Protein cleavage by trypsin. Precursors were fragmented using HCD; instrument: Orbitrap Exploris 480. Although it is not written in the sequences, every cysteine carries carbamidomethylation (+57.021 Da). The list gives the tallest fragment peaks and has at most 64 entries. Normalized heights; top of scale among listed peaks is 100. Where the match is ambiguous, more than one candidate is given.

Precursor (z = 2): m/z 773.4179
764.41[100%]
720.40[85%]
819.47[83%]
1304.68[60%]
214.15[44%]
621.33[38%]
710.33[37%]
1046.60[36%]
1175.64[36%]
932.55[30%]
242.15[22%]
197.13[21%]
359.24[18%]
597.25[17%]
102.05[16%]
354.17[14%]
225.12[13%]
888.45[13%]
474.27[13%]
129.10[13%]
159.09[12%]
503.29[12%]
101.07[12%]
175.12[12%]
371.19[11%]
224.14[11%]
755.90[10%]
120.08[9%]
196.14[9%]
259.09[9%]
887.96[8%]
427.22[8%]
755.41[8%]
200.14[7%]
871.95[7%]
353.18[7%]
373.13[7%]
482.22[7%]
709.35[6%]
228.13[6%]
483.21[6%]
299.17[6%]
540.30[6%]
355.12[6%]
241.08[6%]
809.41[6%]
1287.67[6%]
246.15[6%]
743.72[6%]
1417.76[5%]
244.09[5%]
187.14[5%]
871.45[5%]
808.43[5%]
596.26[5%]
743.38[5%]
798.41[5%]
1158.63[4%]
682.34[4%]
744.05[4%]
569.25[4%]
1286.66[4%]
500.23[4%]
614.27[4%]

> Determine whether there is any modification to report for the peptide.
No modification to report.

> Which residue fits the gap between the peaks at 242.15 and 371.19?
The peaks are 129.04 apart, matching glutamate (E) with residue mass 129.04.

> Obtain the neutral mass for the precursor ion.
By the relation M = (m/z − 1.00728) × 2, M is 1544.821 Da.

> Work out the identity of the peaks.
y(1) +R 175.12, y(2) +A 246.15, y(3) +L 359.24, y(4) +D 474.27, y(5) +F 621.33, y(6) +V 720.40, y(7) +V 819.47, y(8) +L 932.55, y(9) +N 1046.60, y(10) +E 1175.64, y(11) +E 1304.68, y(12) +L 1417.76, b(2) +QL 242.15, b(3) +E 371.19, b(4) +E 500.23, b(5) +N 614.27, y(11)-H2O 1286.66, y(11)-NH3 1287.67, b(2)-H2O 224.14, b(2)-NH3 225.12, b(3)-H2O 353.18, b(3)-NH3 354.17, b(4)-H2O 482.22, b(4)-NH3 483.21, b(5)-H2O 596.26, b(5)-NH3 597.25, b(6)-H2O 709.35, b(6)-NH3 710.33, b(7)-NH3 809.41, a(1) 101.07, a(2) 214.15, precursor-H2O^2 764.41, internal NL-CO 200.14, internal NL 228.13, internal EE-H2O 241.08, internal EN 244.09, internal EE 259.09, internal EEN-H2O 355.12, internal EEN 373.13, imm. E 102.05, imm. F 120.08

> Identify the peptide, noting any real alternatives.
QLEENLVVFDLAR (secure, 99%)

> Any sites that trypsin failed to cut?
No missed cleavages.

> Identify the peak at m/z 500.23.
m/z 500.23 is b(4): the first 4 residues (QLEE), charge 1+.

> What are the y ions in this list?
y1, y2, y3, y4, y5, y6, y7, y8, y9, y10, y11 and y12.